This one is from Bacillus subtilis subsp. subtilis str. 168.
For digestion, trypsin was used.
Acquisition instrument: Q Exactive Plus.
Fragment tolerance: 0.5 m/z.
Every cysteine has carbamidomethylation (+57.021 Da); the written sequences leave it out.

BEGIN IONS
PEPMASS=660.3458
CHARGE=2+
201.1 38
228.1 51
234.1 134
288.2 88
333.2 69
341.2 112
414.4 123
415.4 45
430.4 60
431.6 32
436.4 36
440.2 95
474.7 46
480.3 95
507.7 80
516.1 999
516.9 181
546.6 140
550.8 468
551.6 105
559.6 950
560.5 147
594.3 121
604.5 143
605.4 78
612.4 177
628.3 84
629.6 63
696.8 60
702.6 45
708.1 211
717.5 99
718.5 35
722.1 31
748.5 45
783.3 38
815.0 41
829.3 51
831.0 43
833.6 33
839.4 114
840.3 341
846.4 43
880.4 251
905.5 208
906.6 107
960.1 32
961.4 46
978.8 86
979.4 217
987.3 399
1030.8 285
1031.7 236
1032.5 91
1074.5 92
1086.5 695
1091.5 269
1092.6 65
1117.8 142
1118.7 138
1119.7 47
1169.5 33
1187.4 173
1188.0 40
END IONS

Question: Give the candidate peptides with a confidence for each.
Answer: VQLVGDDLFVTN - 0.99

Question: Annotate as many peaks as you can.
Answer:
b2 228.1
y2 234.1
y3 333.2
b3 341.2
b4 440.2
y4 or b5-NH3 480.3
b6-H2O 594.3
b6 612.4
y6 708.1
b8 840.3
y8 880.4
y9-H2O 961.4
y9 979.4
b9 987.3
y10-H2O 1074.5
b10 1086.5
b11-H2O 1169.5
b11 1187.4